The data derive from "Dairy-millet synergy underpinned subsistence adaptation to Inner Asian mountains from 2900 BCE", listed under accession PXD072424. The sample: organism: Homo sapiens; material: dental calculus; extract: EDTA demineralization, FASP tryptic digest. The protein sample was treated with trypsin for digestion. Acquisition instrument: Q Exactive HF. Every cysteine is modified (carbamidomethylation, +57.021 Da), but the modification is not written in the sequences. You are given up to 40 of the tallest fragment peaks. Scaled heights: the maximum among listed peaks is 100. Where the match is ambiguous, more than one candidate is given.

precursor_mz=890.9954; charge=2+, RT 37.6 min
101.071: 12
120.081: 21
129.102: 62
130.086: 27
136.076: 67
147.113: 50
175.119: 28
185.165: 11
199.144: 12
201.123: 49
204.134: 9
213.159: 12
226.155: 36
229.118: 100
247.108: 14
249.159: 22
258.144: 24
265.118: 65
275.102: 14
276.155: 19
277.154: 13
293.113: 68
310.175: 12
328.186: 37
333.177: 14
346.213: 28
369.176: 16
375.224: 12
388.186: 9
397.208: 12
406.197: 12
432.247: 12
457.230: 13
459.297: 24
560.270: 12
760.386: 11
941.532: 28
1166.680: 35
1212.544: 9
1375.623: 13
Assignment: DLVESAPKPVLEQVEK
ID confidence: 99%
Modified residues: none
Monoisotopic mass: 1779.9618 Da
Error: +8.1 ppm
Share of listed intensity explained: 46%
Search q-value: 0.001
Neutral mass: 1779.976 Da
Peak annotations:
101.071: 12 immonium Q
120.081: 21 unknown
129.102: 62 y1-H2O
130.086: 27 y1-NH3
136.076: 67 unknown
147.113: 50 y1
175.119: 28 unknown
185.165: 11 unknown
199.144: 12 unknown
201.123: 49 a2
204.134: 9 unknown
213.159: 12 unknown
226.155: 36 unknown
229.118: 100 b2
247.108: 14 unknown
249.159: 22 unknown
258.144: 24 y2-H2O
265.118: 65 unknown
275.102: 14 unknown
276.155: 19 y2
277.154: 13 unknown
293.113: 68 unknown
310.175: 12 b3-H2O
328.186: 37 b3
333.177: 14 unknown
346.213: 28 unknown
369.176: 16 unknown
375.224: 12 y3
388.186: 9 unknown
397.208: 12 unknown
406.197: 12 unknown
432.247: 12 unknown
457.230: 13 b4
459.297: 24 unknown
560.270: 12 unknown
760.386: 11 unknown
941.532: 28 y8
1166.680: 35 y10
1212.544: 9 unknown
1375.623: 13 unknown